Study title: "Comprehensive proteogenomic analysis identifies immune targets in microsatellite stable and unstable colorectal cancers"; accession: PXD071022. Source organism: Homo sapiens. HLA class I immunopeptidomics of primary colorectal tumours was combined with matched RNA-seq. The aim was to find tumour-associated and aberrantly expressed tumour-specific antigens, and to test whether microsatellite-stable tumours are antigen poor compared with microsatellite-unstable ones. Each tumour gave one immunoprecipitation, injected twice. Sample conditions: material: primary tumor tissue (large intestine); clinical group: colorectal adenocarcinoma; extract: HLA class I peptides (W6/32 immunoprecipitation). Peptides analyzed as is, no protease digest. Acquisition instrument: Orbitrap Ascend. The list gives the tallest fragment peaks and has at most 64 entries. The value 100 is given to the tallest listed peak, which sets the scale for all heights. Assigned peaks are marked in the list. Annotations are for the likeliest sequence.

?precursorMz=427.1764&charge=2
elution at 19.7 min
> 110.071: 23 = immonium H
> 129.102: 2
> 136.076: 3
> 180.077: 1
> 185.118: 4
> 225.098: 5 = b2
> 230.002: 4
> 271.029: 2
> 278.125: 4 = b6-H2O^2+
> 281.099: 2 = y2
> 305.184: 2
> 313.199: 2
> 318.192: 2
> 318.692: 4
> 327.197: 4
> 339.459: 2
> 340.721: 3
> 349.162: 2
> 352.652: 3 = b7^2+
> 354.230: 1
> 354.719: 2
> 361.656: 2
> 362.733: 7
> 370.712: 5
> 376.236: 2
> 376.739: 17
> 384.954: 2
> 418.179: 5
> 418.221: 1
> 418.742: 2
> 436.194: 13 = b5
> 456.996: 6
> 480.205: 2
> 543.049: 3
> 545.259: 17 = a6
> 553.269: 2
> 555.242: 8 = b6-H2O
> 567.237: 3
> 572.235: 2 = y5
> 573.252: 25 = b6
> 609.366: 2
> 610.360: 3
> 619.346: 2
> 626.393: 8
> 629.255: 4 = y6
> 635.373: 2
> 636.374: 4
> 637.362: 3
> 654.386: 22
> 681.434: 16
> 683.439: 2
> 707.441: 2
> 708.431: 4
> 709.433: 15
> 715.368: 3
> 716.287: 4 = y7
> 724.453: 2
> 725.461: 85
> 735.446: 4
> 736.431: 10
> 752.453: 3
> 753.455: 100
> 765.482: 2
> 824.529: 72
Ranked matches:
1. HSGPGHMM	99%
Modified residues: none | Precursor error: +1.4 ppm | Cleavages seen: 6 of 7 | From protein: Scaffold attachment factor B1 (SAFB, Q15424) | Organism: Homo sapiens